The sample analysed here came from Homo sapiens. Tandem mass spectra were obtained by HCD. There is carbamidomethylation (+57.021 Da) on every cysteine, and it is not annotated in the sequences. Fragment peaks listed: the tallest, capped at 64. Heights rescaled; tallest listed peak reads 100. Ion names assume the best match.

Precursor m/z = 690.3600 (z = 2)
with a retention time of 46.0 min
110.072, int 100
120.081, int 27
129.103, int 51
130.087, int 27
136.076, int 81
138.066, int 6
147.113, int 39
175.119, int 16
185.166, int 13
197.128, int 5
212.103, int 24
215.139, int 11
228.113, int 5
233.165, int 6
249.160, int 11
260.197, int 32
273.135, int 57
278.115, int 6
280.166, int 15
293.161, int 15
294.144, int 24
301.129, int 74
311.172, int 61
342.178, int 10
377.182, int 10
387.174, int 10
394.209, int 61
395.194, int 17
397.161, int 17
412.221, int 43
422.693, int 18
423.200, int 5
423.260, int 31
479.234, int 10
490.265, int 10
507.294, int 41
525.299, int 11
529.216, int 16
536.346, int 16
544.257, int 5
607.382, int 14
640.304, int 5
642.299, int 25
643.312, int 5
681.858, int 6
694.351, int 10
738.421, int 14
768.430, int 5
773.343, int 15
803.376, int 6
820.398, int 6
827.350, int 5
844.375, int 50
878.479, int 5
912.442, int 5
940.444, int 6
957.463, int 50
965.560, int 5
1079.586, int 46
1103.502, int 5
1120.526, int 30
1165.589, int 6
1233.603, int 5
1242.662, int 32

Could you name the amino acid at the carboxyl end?
Lysine, symbol K.

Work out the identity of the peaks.
imm(H) 110.072 | y1-H2O 129.103 | y1-NH3 130.087 | imm(Y) 136.076 | y1 147.113 | y2 260.197 | a2 273.135 | int YN 278.115 | b2 301.129 | int NNI 342.178 | b6²⁺ 387.174 | b3-H2O 397.161 | b7²⁺ 422.693 | y3 423.260 | b8²⁺ 479.234 | b4 529.216 | y4 536.346 | y5 607.382 | b5 642.299 | y6 738.421 | b6 773.343 | b7-NH3 827.350 | b7 844.375 | b8-NH3 940.444 | b8 957.463 | y9 1079.586 | b9-NH3 1103.502 | b9 1120.526 | b10 1233.603 | y10 1242.662

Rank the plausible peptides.
HYNNIMALYLK [firm, 99%]

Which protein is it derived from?
DNA damage-binding protein 1 (DDB1, Q16531), residues 905 to 915.

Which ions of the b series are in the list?
b2, b4, b5, b6, b7, b8, b9 and b10.

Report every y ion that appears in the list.
y1, y2, y3, y4, y5, y6, y9 and y10.

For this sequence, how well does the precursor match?
m/z (calc) = 690.3606; error = -0.9 ppm.